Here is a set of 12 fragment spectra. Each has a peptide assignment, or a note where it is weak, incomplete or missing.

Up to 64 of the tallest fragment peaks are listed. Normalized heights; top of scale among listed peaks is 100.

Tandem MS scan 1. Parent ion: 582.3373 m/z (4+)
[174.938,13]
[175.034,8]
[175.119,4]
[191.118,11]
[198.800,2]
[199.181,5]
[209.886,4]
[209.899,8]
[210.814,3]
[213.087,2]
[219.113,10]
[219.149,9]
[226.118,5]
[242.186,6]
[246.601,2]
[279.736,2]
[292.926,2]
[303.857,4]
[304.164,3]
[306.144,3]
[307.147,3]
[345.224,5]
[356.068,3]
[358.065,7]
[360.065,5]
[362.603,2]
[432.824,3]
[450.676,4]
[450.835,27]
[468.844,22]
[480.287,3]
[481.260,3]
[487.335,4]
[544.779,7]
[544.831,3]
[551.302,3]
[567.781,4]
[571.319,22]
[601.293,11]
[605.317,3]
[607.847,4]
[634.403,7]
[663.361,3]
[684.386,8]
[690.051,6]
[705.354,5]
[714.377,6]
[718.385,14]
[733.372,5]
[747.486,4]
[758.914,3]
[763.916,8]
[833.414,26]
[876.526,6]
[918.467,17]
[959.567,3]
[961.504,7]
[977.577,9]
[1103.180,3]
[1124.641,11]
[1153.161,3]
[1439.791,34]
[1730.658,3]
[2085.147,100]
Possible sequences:
* IKPVRPLAIETFKDFPEIGR 0.90
Protein: Elongation factor 1-alpha (ef1a, A0A060HQ54) | Observed mass: 2325.320 Da
Peaks accounted for:
y1: 175.119
b2: 242.186
y3: 345.224
y8^2: 481.260
y5: 571.319
y10^2: 605.317
int(PVRPLA): 634.403
y6: 718.385
y7: 833.414
y8: 961.504
y18: 2085.147

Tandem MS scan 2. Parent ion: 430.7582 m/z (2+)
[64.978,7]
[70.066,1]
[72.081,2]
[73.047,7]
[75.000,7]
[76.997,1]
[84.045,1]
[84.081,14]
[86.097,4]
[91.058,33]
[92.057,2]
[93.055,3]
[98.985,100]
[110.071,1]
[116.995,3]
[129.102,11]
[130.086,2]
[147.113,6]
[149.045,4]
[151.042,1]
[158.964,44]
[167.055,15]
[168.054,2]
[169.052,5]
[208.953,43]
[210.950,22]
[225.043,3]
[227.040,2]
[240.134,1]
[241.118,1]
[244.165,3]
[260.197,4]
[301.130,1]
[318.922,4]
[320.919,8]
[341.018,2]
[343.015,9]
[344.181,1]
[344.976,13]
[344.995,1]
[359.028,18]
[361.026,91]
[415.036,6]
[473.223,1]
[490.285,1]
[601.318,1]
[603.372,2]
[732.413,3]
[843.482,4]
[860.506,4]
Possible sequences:
* KEITEIK 0.90
Protein: Uncharacterized protein (NVIE_015230, A0A060HJS5) | Observed mass: 859.502 Da
Peaks accounted for:
imm(E-H2O): 84.045
imm(K-NH3): 84.081
imm(L/I): 86.097
y1-H2O: 129.102
y1-NH3: 130.086
y1: 147.113
b2-H2O: 240.134
b2-NH3: 241.118
y2: 260.197
y4: 490.285
b5: 601.318
y5: 603.372
y6: 732.413
p: 860.506

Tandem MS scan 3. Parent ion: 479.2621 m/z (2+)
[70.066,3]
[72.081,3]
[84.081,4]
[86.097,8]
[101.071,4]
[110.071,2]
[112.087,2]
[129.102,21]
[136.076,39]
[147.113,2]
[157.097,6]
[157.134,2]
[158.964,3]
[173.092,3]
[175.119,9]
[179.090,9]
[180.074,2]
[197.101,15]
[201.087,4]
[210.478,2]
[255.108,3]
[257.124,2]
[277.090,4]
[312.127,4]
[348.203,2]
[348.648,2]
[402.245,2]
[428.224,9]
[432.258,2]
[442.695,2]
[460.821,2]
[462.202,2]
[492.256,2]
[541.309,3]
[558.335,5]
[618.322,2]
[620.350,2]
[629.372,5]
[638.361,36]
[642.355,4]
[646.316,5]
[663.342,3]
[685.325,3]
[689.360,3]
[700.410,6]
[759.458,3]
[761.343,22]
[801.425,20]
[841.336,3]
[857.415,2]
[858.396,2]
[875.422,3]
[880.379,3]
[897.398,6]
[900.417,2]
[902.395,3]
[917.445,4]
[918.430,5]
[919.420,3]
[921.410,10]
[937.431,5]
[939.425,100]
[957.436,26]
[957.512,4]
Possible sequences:
* GVYPLHGSK 0.99
Protein: 4Fe-4S ferredoxin iron-sulfur binding domain protein (NVIE_000360, A0A060HBR3) | Observed mass: 956.510 Da
Peaks accounted for:
imm(P): 70.066
imm(V): 72.081
imm(K-NH3): 84.081
imm(L/I): 86.097
imm(H): 110.071
a2: 129.102
imm(Y): 136.076
y1: 147.113
b2: 157.097
int(PLH): 348.203
y4: 428.224
int(PLHGS): 492.256
y5: 541.309
y6-H2O: 620.350
y6: 638.361
y7: 801.425
p: 957.512

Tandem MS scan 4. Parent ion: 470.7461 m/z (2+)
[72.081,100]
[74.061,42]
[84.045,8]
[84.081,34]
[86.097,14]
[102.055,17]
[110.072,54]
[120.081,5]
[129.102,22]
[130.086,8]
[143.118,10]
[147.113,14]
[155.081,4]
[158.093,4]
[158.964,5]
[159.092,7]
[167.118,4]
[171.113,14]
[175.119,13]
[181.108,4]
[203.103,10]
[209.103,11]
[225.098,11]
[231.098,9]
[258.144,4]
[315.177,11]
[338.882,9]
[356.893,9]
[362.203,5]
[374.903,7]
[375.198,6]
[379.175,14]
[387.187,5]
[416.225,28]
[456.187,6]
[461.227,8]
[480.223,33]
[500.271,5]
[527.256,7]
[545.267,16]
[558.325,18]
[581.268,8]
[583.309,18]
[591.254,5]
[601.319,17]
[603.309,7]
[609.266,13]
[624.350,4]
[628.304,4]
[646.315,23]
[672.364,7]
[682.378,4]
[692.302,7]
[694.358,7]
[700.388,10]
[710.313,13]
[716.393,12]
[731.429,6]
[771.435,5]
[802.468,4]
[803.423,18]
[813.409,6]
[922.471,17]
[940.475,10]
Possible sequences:
* HSIIDAER 0.99
Protein: Uncharacterized protein (NVIE_022620, A0A060HIW9) | Observed mass: 939.478 Da
Peaks accounted for:
imm(E-H2O): 84.045
imm(L/I): 86.097
imm(E): 102.055
imm(H): 110.072
y1-NH3: 158.093
y1: 175.119
b2: 225.098
y3: 375.198
y5: 603.309
y6: 716.393
y7: 803.423

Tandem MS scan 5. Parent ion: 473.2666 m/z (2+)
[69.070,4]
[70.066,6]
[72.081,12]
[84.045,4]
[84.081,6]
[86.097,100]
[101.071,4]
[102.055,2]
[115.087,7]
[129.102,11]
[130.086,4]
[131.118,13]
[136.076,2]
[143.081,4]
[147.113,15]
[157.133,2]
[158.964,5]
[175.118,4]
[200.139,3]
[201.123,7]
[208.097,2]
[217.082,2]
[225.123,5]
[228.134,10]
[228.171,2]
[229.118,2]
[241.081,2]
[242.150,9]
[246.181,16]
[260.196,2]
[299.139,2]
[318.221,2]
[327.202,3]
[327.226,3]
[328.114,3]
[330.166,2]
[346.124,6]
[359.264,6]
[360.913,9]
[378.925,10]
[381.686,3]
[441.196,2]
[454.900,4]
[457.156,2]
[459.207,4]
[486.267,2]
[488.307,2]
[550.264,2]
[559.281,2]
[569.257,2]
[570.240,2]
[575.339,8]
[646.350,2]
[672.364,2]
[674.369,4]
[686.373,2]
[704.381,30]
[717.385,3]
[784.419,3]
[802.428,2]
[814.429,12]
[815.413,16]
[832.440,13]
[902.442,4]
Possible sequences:
* IQESEIVK 0.99
Protein: Small ribosomal subunit protein uS5 (rps5p, A0A060HQ02) | Observed mass: 944.519 Da
Peaks accounted for:
imm(V): 72.081
imm(E-H2O): 84.045
imm(K-NH3): 84.081
imm(L/I): 86.097
imm(Q): 101.071
imm(E): 102.055
y1-H2O: 129.102
y1-NH3: 130.086
y1: 147.113
int(ES): 217.082
b2-NH3: 225.123
y2-H2O: 228.171
b2: 242.150
y2: 246.181
int(ESE-H2O): 328.114
int(SEI): 330.166
int(ESE): 346.124
y3: 359.264
b4-NH3: 441.196
int(ESEI): 459.207
y4: 488.307
b5-H2O: 569.257
b5-NH3: 570.240
y5: 575.339
y6-H2O: 686.373
y6: 704.381
y7-H2O: 814.429
y7-NH3: 815.413
y7: 832.440

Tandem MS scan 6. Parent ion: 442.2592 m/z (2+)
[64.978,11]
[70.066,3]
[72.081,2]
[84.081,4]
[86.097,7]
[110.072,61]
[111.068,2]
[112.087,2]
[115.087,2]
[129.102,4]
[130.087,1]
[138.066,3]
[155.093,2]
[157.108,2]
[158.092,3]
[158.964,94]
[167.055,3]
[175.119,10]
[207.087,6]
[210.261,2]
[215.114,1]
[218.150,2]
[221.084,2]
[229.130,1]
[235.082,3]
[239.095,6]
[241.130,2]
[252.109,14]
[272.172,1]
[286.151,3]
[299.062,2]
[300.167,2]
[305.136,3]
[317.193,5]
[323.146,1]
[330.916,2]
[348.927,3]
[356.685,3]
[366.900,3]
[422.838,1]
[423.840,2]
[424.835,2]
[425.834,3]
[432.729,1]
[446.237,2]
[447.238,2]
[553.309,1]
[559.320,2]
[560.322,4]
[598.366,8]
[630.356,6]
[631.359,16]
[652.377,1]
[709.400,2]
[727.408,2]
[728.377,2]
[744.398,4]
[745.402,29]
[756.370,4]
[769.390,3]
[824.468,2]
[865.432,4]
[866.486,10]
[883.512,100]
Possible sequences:
* REPVAVGR 0.90
Protein: Nitrogen regulatory protein P-II (NVIE_014570, A0A060HJJ5) | Observed mass: 882.504 Da
Peaks accounted for:
imm(P): 70.066
imm(V): 72.081
imm(R-NH3): 112.087
y1-H2O: 157.108
y1-NH3: 158.092
y1: 175.119
y2-NH3: 215.114
b2: 286.151
b5: 553.309
y6: 598.366
b6: 652.377
b7: 709.400
y7: 727.408
p: 883.512

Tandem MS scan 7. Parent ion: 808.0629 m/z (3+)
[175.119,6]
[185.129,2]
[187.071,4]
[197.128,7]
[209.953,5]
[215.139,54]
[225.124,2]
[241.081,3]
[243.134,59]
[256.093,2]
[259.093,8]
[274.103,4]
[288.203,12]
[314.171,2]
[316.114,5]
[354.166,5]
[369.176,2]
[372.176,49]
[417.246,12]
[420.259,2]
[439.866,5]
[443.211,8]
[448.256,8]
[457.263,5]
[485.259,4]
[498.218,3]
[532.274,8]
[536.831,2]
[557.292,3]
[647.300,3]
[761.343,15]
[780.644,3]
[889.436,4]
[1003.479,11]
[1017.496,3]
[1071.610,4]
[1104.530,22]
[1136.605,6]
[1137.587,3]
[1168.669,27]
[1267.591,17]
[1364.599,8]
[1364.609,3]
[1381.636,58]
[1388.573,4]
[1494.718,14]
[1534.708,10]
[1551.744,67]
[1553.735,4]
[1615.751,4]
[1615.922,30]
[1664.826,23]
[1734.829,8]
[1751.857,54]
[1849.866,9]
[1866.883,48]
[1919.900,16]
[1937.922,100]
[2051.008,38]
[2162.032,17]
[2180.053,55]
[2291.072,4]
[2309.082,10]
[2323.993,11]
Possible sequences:
* LEEIADSLGINYTNKNDDELR 0.99
Protein: TatA subunit of twin-arginine targeting system (tatA2, A0A060HRH2) | Observed mass: 2421.167 Da
Peaks accounted for:
y1: 175.119
int(IA): 185.129
int(AD): 187.071
a2: 215.139
b2-H2O: 225.124
int(EE-H2O): 241.081
b2: 243.134
int(ADS-H2O): 256.093
int(EE): 259.093
int(ADS): 274.103
y2: 288.203
int(EIA): 314.171
b3-H2O: 354.166
b3: 372.176
y3: 417.246
int(EEIA): 443.211
a4: 457.263
b4: 485.259
y4: 532.274
y5: 647.300
y6: 761.343
y7: 889.436
y8: 1003.479
y18-NH3^2: 1017.496
y9: 1104.530
b11-H2O: 1137.587
y10: 1267.591
y11-NH3: 1364.609
y11: 1381.636
y12: 1494.718
y13-NH3: 1534.708
y13: 1551.744
y14: 1664.826
y15-NH3: 1734.829
y15: 1751.857
y16-NH3: 1849.866
y16: 1866.883
y17-H2O: 1919.900
y17: 1937.922
y18: 2051.008
y19-H2O: 2162.032
y19: 2180.053
y20-H2O: 2291.072
y20: 2309.082

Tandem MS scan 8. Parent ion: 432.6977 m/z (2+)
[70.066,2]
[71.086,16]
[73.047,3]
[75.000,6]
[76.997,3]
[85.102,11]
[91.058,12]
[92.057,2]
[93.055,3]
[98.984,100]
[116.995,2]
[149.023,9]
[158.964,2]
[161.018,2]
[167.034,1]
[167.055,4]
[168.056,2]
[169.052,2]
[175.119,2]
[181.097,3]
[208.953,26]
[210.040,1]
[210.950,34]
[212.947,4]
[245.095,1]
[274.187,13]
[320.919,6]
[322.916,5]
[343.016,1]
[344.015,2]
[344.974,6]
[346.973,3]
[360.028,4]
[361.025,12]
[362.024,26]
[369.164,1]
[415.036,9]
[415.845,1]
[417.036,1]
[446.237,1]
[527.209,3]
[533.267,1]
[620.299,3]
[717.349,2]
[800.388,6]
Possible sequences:
* M[+15.9949]PSSGDVR 0.90
Protein: NADH-quinone oxidoreductase subunit D (nuoD, A0A060HPD0) | Observed mass: 863.381 Da
Peaks accounted for:
imm(P): 70.066
y1: 175.119
b2-CH4SO: 181.097
b2: 245.095
y2: 274.187
y4: 446.237
b6-CH4SO: 527.209
y5: 533.267
y6: 620.299
y7: 717.349

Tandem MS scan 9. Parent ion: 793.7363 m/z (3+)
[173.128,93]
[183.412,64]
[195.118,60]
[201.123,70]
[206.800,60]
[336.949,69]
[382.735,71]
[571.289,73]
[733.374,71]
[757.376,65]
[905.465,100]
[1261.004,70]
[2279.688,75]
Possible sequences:
* SLTGDPATTTITAMITATADGELK 0.60
Observed mass: 2378.187 Da
Peaks accounted for:
a2: 173.128
b2: 201.123
y7: 733.374
y9: 905.465

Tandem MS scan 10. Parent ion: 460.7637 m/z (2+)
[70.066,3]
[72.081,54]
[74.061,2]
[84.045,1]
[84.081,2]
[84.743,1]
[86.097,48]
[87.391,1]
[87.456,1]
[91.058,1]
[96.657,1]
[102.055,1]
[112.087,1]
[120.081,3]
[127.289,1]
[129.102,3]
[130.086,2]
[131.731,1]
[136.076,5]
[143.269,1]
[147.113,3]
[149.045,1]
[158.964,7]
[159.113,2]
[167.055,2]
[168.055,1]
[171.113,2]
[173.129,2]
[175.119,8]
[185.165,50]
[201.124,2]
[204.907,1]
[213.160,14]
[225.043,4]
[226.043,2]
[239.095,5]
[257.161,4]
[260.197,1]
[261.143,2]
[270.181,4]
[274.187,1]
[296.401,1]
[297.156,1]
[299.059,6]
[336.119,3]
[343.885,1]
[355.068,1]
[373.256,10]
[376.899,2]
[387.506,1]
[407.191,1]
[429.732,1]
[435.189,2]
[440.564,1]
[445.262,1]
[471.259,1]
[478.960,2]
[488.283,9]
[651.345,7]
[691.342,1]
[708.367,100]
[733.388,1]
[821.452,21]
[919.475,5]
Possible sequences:
* VLGYDVVR 0.99
Protein: ABC efflux transporter, ATP-binding protein (NVIE_006460, A0A060HHQ7) | Observed mass: 919.513 Da
Peaks accounted for:
imm(V): 72.081
imm(L/I): 86.097
imm(R-NH3): 112.087
imm(Y): 136.076
int(LG): 171.113
y1: 175.119
a2: 185.165
b2: 213.160
y2-NH3: 257.161
b3: 270.181
y2: 274.187
int(GYD): 336.119
y3: 373.256
int(GYDV): 435.189
y4-NH3: 471.259
y4: 488.283
y5: 651.345
y6-NH3: 691.342
y6: 708.367
y7: 821.452

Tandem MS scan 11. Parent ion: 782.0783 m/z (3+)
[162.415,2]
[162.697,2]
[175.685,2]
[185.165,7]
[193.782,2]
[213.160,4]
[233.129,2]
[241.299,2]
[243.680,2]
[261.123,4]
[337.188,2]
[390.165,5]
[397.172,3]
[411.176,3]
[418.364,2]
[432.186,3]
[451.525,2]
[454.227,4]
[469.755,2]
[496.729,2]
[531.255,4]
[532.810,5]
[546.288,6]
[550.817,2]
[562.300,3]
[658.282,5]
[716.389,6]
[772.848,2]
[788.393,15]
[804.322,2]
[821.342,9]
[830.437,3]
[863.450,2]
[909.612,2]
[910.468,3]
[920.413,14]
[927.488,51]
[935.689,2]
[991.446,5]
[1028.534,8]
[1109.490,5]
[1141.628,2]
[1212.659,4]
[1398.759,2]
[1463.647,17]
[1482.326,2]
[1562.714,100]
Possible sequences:
* LVPYEPGNYVALTPNGIGNVEK 0.90
Protein: dolichyl-phosphooligosaccharide-protein glycotransferase (NVIE_025270, A0A060HUN4) | Observed mass: 2343.213 Da
Peaks accounted for:
a2: 185.165
b2: 213.160
int(PYE): 390.165
int(PGNY): 432.186
int(PGNYV): 531.255
y5: 546.288
int(PYEPGN): 658.282
y7: 716.389
y8: 830.437
y17-NH3^2: 863.450
y9-NH3: 910.468
y9: 927.488
y10: 1028.534
y11: 1141.628
y12: 1212.659

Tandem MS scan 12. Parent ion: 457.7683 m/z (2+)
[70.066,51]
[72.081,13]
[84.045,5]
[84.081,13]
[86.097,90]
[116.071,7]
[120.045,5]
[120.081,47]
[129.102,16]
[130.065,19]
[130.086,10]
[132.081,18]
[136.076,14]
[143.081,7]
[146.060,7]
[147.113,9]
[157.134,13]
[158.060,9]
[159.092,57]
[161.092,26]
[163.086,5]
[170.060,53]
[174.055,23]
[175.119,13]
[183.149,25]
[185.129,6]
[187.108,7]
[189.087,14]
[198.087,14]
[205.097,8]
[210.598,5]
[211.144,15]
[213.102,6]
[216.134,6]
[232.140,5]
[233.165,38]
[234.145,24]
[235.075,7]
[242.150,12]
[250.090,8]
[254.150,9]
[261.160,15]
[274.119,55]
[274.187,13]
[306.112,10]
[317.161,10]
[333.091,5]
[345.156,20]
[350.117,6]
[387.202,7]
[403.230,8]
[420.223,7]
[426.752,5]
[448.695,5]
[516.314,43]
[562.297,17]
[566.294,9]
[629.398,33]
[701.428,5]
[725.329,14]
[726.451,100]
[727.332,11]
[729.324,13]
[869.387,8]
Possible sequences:
* TSPLLEVR 0.99
Protein: Peptide/opine/nickel ABC uptake transporter, ATP-binding protein (appF, A0A060HRQ3) | Observed mass: 913.522 Da
Peaks accounted for:
imm(P): 70.066
imm(V): 72.081
imm(E-H2O): 84.045
imm(L/I): 86.097
a2: 161.092
y1: 175.119
b2: 189.087
y2: 274.187
y3: 403.230
y4: 516.314
y5: 629.398
y6: 726.451

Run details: The sample was sourced from Nitrososphaera viennensis EN76. The peptides come from proteins digested with trypsin. Recorded on Q Exactive HF. Fragment peaks have been charge-reduced to 1+ wherever their charge could be determined.